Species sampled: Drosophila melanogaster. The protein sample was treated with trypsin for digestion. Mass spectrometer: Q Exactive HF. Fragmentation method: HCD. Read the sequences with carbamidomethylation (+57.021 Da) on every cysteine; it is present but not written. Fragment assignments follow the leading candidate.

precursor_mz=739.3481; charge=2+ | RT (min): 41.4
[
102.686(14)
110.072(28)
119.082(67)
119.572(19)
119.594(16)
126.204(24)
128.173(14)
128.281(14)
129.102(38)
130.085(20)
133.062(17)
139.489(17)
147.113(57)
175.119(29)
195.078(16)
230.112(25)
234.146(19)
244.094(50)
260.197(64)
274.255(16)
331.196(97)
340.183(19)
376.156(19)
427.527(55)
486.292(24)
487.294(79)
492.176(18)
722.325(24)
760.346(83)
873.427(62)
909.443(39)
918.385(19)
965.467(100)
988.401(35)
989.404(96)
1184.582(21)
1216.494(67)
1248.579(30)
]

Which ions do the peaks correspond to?
147.113	y1
234.146	y2
331.196	y3
760.346	y7
873.427	y8
1248.579	y11
230.112	b2
492.176	b4
129.102	y1-18
130.085	y1-17
1184.582	y11-64
376.156	internal DM[+15.9949]L

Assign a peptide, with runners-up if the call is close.
TQDM[+15.9949]LLGNEEPSK
How sure: near certain, 99%

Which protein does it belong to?
COP9 signalosome complex subunit 7 (CSN7, Q9V4S8), residues 2 to 14.